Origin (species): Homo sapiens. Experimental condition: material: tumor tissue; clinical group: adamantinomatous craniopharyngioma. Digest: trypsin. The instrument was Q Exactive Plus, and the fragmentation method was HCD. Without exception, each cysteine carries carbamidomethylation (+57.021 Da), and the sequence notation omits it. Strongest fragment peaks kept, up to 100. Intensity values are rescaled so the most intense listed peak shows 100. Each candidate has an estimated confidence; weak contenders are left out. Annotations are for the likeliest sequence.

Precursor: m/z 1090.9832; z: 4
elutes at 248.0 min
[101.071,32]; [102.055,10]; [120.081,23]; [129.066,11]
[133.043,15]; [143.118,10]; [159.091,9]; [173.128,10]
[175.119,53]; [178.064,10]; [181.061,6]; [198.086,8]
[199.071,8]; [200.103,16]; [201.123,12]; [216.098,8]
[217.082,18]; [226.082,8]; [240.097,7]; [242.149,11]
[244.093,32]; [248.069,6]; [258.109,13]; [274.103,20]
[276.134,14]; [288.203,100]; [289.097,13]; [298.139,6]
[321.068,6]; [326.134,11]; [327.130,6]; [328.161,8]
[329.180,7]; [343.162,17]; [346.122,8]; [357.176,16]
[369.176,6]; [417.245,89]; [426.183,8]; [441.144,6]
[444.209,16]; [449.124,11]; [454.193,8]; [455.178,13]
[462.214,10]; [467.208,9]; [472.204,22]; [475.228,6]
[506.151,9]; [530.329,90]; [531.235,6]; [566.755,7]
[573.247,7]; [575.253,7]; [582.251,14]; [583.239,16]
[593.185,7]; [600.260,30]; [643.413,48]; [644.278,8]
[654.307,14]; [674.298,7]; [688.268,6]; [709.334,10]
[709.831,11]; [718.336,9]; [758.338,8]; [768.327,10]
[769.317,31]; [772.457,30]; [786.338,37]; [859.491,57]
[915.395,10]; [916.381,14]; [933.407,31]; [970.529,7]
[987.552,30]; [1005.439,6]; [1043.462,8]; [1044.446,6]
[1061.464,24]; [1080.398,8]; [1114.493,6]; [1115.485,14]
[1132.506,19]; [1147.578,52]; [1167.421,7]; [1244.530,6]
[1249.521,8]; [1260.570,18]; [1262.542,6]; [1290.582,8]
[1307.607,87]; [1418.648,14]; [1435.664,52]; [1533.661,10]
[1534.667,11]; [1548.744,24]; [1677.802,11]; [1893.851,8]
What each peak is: 175.119: y1 +R, 288.203: y2 +L, 417.245: y3 +E, 530.329: y4 +L, 643.413: y5 +I, 772.457: y6 +E, 859.491: y7 +S, 987.552: y8 +Q, 1147.578: y9 +C, 1307.607: y10 +C, 654.307: y10²⁺, 1435.664: y11 +Q, 718.336: y11²⁺, 1548.744: y12 +L, 1677.802: y13 +E, 1893.851: y15 +SE, 1005.439: y33⁴⁺, 244.093: b2 +QD, 343.162: b3 +V, 472.204: b4 +E, 600.260: b5 +Q, 786.338: b6 +W, 933.407: b7 +F, 1061.464: b8 +Q, 1132.506: b9 +A, 1260.570: b10 +Q, 1533.661: b13 +SEG, 1290.582: y10-NH3, 1418.648: y11-NH3, 709.334: y11-H2O²⁺, 1249.521: y20-NH3²⁺, 226.082: b2-H2O, 326.134: b3-NH3, 454.193: b4-H2O, 455.178: b4-NH3, 582.251: b5-H2O, 583.239: b5-NH3, 768.327: b6-H2O, 769.317: b6-NH3, 915.395: b7-H2O, 916.381: b7-NH3, 1043.462: b8-H2O, 1044.446: b8-NH3, 1114.493: b9-H2O, 1115.485: b9-NH3, 101.071: a1, 216.098: a2, 444.209: a4, 173.128: internal IS-CO, 199.071: internal SE-H2O, 200.103: internal QA, 201.123: internal IS, 217.082: internal SE, 240.097: internal EQ-H2O, 242.149: internal LQ, 248.069: internal SC, 258.109: internal EQ, 274.103: internal SEG, 276.134: internal FQ, 289.097: internal QC, 321.068: internal CC, 328.161: internal QAQ, 329.180: internal SLQ, 346.122: internal SEE, 357.176: internal VEQ, 449.124: internal QCC, 462.214: internal QWF, 475.228: internal FQAQ, 506.151: internal CSEE, 102.055: E immonium, 120.081: F immonium, 133.043: C(cam) immonium, 159.091: W immonium, 709.831: y11-H2O²⁺ M+1, 1534.667: b13 M+1
Putative peptide: QDVEQWFQAQSEGISLQDMSCSEELQCCQSEILELR (99%)
PTMs: only the fixed ones
Calculated mass: 4359.9028 Da
Precursor mass error: +0.2 ppm
Explained intensity: 90%
Source protein: Keratin, type I cuticular Ha8 (KRT38, O76015)
Residues the ladder does not order: Q1-D2, S11-G13, I14-C21, S22-E23